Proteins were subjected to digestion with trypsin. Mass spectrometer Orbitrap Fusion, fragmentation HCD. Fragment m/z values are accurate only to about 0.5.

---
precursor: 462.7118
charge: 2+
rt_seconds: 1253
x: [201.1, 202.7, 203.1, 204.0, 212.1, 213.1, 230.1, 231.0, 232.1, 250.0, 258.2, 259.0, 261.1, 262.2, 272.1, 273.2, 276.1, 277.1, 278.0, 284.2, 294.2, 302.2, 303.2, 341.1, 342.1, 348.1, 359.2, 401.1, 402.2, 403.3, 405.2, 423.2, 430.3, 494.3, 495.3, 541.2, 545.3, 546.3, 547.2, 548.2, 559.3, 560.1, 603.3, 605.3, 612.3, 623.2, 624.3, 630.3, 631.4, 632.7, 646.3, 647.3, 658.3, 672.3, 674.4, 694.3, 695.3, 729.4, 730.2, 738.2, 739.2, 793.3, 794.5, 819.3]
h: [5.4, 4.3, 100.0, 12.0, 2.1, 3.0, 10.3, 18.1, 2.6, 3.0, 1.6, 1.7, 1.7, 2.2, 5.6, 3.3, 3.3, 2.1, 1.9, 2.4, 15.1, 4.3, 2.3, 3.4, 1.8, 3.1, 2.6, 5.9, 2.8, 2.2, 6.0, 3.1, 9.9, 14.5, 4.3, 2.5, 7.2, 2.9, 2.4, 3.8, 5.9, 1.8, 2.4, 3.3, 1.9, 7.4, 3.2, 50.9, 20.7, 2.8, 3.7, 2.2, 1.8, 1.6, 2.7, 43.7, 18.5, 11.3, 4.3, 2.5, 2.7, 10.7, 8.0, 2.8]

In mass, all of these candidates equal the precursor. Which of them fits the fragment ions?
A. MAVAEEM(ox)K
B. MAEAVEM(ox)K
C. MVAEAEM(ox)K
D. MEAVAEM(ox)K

It is C, MVAEAEM(ox)K. Matched b and y ion counts: 7 for A, 6 for B, 10 for C and 6 for D.

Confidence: confident, 99%
Marked peaks: 294.2: y2, 423.2: y3, 494.3: y4, 623.2: y5, 694.3: y6, 793.3: y7, 231.0: b2, 302.2: b3, 276.1: y2-H2O, 405.2: y3-H2O, 605.3: y5-H2O, 213.1: b2-H2O, 284.2: b3-H2O, 203.1: a2, 603.3: a6, 495.3: y4 isotope, 624.3: y5 isotope, 695.3: y6 isotope